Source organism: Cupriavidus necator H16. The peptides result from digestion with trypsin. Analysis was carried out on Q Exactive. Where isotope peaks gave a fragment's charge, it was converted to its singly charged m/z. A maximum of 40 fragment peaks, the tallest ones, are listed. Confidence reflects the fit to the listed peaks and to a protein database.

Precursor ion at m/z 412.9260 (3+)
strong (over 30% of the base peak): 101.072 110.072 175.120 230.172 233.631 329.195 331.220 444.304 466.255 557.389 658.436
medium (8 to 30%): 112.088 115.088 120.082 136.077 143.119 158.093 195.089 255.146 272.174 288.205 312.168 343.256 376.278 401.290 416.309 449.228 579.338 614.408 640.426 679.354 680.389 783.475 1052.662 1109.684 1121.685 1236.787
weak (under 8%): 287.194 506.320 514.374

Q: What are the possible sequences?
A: (tmt)-TLLTIHGPR (prob. 99%)

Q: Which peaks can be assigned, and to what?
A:
| m/z | ion |
|---|---|
| 110.072 | imm. H |
| 175.120 | y1 |
| 444.304 | b2 |
| 466.255 | y4 |
| 329.195 | y3 |
| 557.389 | b3 |
| 230.172 | cleaved tag |
| 233.631 | y4++ |
| 658.436 | b4 |
| 331.220 | b1 |
| 640.426 | b4-H2O |
| 112.088 | imm. R-NH3 |
| 158.093 | y1-NH3 |
| 579.338 | y5 |
| 312.168 | y3-NH3 |
| 195.089 | int HG |
| 272.174 | y2 |
| 680.389 | y6 |
| 416.309 | a2 |
| 449.228 | y4-NH3 |
| 255.146 | y2-NH3 |

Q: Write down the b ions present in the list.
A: b1, b2, b3 and b4.